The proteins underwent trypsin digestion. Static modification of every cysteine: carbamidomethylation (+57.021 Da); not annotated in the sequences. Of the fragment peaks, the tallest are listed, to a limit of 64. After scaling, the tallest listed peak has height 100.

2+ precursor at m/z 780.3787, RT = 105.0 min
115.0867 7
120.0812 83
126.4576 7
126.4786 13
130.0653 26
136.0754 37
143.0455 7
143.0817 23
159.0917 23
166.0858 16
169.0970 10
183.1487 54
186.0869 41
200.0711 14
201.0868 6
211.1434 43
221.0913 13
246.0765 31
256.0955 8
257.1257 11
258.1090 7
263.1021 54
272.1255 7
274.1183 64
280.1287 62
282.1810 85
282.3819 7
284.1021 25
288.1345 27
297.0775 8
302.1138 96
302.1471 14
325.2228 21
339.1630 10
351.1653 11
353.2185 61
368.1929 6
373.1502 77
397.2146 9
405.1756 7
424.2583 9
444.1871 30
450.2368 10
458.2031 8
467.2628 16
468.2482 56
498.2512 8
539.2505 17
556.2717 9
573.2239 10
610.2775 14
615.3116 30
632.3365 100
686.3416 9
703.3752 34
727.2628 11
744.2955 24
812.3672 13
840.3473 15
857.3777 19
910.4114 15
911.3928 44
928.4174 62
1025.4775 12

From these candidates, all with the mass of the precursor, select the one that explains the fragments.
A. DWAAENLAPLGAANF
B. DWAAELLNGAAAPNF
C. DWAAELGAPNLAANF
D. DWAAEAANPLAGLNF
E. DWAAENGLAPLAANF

Chosen: E (DWAAENGLAPLAANF). Matched b and y ion counts: 7 for A, 6 for B, 8 for C, 7 for D and 13 for E.

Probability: 99%
Annotation: 115.09 -> int(AA-CO), 120.08 -> imm(F), 143.08 -> int(AA), 159.09 -> imm(W), 166.09 -> y1, 169.10 -> int(AP), 183.15 -> int(PL-CO), 186.09 -> int(AN), 201.09 -> int(AE), 211.14 -> int(PL), 257.13 -> int(AAN), 263.10 -> y2-NH3, 272.13 -> int(AAE), 274.12 -> a2, 280.13 -> y2, 282.18 -> int(LAP), 284.10 -> b2-H2O, 302.11 -> b2, 351.17 -> y3, 353.22 -> int(APLA), 373.15 -> b3, 405.18 -> y4-NH3, 444.19 -> b4, 458.20 -> int(WAAE), 467.26 -> int(PLAAN), 573.22 -> b5, 615.31 -> y6-NH3, 632.34 -> y6, 703.38 -> y7, 727.26 -> b7-NH3, 744.30 -> b7, 840.35 -> b8-NH3, 857.38 -> b8, 910.41 -> b9-H2O, 911.39 -> b9-NH3, 928.42 -> b9, 1025.48 -> b10